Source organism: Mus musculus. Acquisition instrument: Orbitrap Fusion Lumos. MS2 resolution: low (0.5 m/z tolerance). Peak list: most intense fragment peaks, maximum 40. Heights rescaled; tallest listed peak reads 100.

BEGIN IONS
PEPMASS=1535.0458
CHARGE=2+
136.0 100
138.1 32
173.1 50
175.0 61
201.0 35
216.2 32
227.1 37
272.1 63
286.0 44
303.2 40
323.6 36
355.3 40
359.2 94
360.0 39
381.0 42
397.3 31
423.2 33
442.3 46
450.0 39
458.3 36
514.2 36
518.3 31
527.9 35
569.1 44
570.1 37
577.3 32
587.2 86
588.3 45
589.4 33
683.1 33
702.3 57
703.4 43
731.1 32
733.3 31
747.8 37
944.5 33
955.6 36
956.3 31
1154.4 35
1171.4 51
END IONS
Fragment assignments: none made
ID: no peptide assigned
Precursor neutral mass: 3068.077 Da